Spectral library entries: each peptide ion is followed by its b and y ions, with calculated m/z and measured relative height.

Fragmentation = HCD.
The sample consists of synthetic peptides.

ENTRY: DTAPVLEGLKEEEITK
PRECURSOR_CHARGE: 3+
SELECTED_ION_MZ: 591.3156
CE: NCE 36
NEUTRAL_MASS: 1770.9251
"m/z","intensidad","asignación"
"147.113","0.459","y1"
"217.082","0.595","b2"
"248.160","0.784","y2"
"361.245","0.189","y3"
"438.737","0.108","y7++"
"490.287","0.135","y4"
"523.790","0.243","y9++"
"588.311","0.243","y10++"
"619.330","0.162","y5"
"644.853","0.865","y11++"
"694.388","0.514","y12++"
"742.914","1.000","y13++"
"748.372","0.351","y6"
"778.432","0.189","y14++"
"876.467","0.567","y7"
"989.551","0.135","y8"
"1046.573","0.676","y9"
"1175.615","0.459","y10"
"1288.699","0.432","y11"
"1387.768","0.054","y12"

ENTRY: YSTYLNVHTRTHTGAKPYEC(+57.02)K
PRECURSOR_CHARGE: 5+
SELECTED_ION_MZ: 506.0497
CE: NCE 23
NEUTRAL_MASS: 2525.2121
"m/z","intensidad","asignación"
"251.103","0.486","b2"
"307.143","0.086","y2"
"348.655","0.114","y5++"
"516.924","0.114","y13+++"
"527.255","0.029","y9++"
"562.611","0.200","y14+++"
"595.634","0.114","y15+++"
"633.648","0.457","y16+++"
"671.343","1.000","y17+++"
"696.302","0.086","y5"
"725.697","0.714","y18+++"
"759.380","0.029","y19+++"

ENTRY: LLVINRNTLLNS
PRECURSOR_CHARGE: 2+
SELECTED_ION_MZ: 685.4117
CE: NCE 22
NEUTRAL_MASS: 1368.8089
"m/z","intensidad","asignación"
"106.050","0.030","y1"
"220.093","0.990","y2"
"227.175","0.810","b2"
"326.244","0.470","b3"
"333.177","0.480","y3"
"439.328","0.110","b4"
"446.261","0.120","y4"
"462.785","0.230","b8++"
"519.327","0.590","b9++"
"522.793","0.040","y9++"
"547.309","0.030","y5"
"553.371","0.040","b5"
"575.869","0.450","b10++"
"628.870","0.040","y11++"
"632.890","0.680","b11++"
"709.472","0.090","b6"
"817.453","0.070","y7"
"823.515","0.070","b7"
"924.562","0.340","b8"
"931.496","0.340","y8"
"1037.647","0.880","b9"
"1044.580","0.370","y9"
"1143.648","0.390","y10"
"1150.731","1.000","b10"

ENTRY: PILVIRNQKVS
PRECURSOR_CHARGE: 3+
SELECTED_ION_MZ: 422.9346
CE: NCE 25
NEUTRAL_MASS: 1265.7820
"m/z","intensidad","asignación"
"106.050","0.110","y1"
"205.118","0.100","y2"
"211.144","0.310","b2"
"324.228","0.070","b3"
"333.213","0.030","y3"
"346.745","0.030","b6++"
"403.766","0.020","b7++"
"422.754","0.130","y7++"
"467.795","0.080","b8++"
"472.288","0.160","y8++"
"528.830","1.000","y9++"
"531.843","0.130","b9++"
"575.315","0.020","y5"
"581.377","0.040","b10++"
"585.372","0.400","y10++"
"731.416","0.030","y6"
"844.500","0.030","y7"
"934.583","0.020","b8"
"943.568","0.020","y8"

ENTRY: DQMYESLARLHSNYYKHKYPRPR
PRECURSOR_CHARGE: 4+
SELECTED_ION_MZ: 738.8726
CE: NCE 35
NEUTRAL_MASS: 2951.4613
"m/z","intensidad","asignación"
"175.119","0.200","y1"
"244.093","1.000","b2"
"272.172","0.100","y2"
"344.698","0.020","y5++"
"375.133","0.110","b3"
"408.746","0.040","y6++"
"477.275","0.160","y7++"
"525.326","0.120","y4"
"541.323","0.050","y8++"
"582.638","0.010","y13+++"
"620.332","0.020","y14+++"
"622.854","0.050","y9++"
"672.366","0.060","y15+++"
"688.389","0.120","y5"
"696.045","0.060","y16+++"
"704.386","0.040","y10++"
"733.740","0.120","y17+++"
"761.407","0.040","y11++"
"762.750","0.230","y18+++"
"773.359","0.080","b13++"
"804.923","0.090","y12++"
"805.765","0.330","y19+++"
"816.484","0.090","y6"
"860.119","0.420","y20+++"
"873.453","0.180","y13++"
"903.799","0.300","y21+++"
"929.995","0.050","y14++"
"946.485","0.030","y22+++"
"953.543","0.070","y7"

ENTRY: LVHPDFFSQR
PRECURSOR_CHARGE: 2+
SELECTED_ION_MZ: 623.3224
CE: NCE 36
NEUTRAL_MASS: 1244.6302
"m/z","intensidad","asignación"
"175.119","0.090","y1"
"213.160","0.020","b2"
"303.178","0.020","y2"
"350.219","0.300","b3"
"390.210","0.030","y3"
"448.717","0.080","y7++"
"517.246","0.110","y8++"
"537.278","0.040","y4"
"684.346","0.430","y5"
"799.373","0.140","y6"
"896.426","1.000","y7"
"1033.485","0.060","y8"

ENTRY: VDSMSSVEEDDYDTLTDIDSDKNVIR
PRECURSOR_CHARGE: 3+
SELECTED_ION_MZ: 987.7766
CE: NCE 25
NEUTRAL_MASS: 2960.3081
"m/z","intensidad","asignación"
"175.119","0.043","y1"
"215.103","0.130","b2"
"302.135","0.217","b3"
"433.175","0.043","b4"
"607.239","0.087","b6"
"629.409","0.043","y5"
"706.308","0.087","b7"
"802.910","0.043","y14++"
"884.442","0.130","y15++"
"941.955","0.043","y16++"
"946.495","0.087","y8"
"999.469","0.217","y17++"
"1063.990","0.304","y18++"
"1128.511","1.000","y19++"
"1178.045","0.348","y20++"
"1221.561","0.478","y21++"
"1265.077","0.652","y22++"
"1275.654","0.087","y11"
"1330.598","0.043","y23++"
"1374.114","0.130","y24++"
"1431.627","0.043","y25++"
"1489.786","0.043","y13"

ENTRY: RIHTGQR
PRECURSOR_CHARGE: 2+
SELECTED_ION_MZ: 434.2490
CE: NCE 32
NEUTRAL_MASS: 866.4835
"m/z","intensidad","asignación"
"175.119","1.000","y1"
"254.653","0.030","b4++"
"270.192","0.110","b2"
"283.164","0.060","b5++"
"299.656","0.360","y5++"
"303.178","0.080","y2"
"347.193","0.250","b6++"
"356.198","0.140","y6++"
"360.199","0.150","y3"
"407.251","0.280","b3"
"461.247","0.370","y4"
"508.299","0.090","b4"
"565.320","0.250","b5"
"598.306","0.770","y5"
"693.379","0.550","b6"
"711.390","0.810","y6"

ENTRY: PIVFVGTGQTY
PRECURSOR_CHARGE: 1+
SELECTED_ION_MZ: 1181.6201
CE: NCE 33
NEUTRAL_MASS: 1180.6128
"m/z","intensidad","asignación"
"182.081","0.030","y1"
"211.144","0.540","b2"
"283.129","0.040","y2"
"310.213","0.960","b3"
"411.187","0.020","y3"
"457.281","1.000","b4"
"468.209","0.020","y4"
"556.349","0.320","b5"
"613.371","0.130","b6"
"626.278","0.100","y6"
"714.419","0.070","b7"
"725.346","0.120","y7"
"771.440","0.050","b8"
"872.415","0.070","y8"
"899.499","0.060","b9"
"1000.546","0.040","b10"

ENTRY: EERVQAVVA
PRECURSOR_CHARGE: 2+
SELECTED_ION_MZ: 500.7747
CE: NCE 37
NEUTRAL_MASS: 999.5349
"m/z","intensidad","asignación"
"189.123","0.290","y2"
"321.664","0.070","b5++"
"357.182","0.070","b6++"
"415.194","0.040","b3"
"514.262","0.040","b4"
"642.321","0.200","b5"
"713.358","1.000","b6"
"812.426","0.630","b7"
"911.495","0.030","b8"

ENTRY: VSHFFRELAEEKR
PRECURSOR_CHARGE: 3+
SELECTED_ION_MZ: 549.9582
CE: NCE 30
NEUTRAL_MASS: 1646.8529
"m/z","intensidad","asignación"
"175.119","0.207","y1"
"187.108","0.069","b2"
"303.214","0.276","y2"
"324.167","0.103","b3"
"432.257","0.034","y3"
"452.227","0.034","b7++"
"471.235","0.034","b4"
"508.769","0.069","b8++"
"515.786","0.034","y8++"
"544.288","0.414","b9++"
"561.299","0.069","y4"
"589.320","0.345","y9++"
"608.809","0.034","b10++"
"632.336","0.103","y5"
"662.854","1.000","y10++"
"673.330","0.069","b11++"
"731.383","0.517","y11++"
"774.900","0.448","y12++"

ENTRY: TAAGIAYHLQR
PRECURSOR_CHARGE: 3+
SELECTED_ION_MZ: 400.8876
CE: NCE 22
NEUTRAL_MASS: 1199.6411
"m/z","intensidad","asignación"
"173.092","0.270","b2"
"175.119","0.030","y1"
"244.129","0.030","b3"
"277.164","0.020","y4++"
"303.178","0.030","y2"
"358.696","0.040","y5++"
"394.214","0.130","y6++"
"416.262","0.060","y3"
"450.756","0.060","y7++"
"479.267","0.280","y8++"
"514.785","1.000","y9++"
"550.304","0.180","y10++"
"553.320","0.100","y4"
"716.384","0.100","y5"
"787.421","0.110","y6"

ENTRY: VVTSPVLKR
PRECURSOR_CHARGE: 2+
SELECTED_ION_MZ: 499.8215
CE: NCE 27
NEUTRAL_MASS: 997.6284
"m/z","intensidad","asignación"
"175.119","0.050","y1"
"199.144","0.390","b2"
"300.192","0.070","b3"
"303.214","0.010","y2"
"306.713","0.140","y5++"
"350.229","0.070","y6++"
"387.224","0.010","b4"
"400.753","0.340","y7++"
"416.298","0.010","y3"
"450.287","0.180","y8++"
"515.366","0.020","y4"
"612.419","0.320","y5"
"699.451","0.210","y6"
"800.499","1.000","y7"
"899.567","0.040","y8"

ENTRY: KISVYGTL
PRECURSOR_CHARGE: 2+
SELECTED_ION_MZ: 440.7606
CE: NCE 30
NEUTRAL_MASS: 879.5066
"m/z","intensidad","asignación"
"132.102","1.000","y1"
"233.150","0.340","y2"
"242.186","0.090","b2"
"290.171","0.070","y3"
"296.179","0.020","b5++"
"324.689","0.020","b6++"
"329.218","0.060","b3"
"375.213","0.030","b7++"
"428.287","0.250","b4"
"453.234","0.050","y4"
"591.350","0.200","b5"
"648.372","0.360","b6"
"749.419","0.410","b7"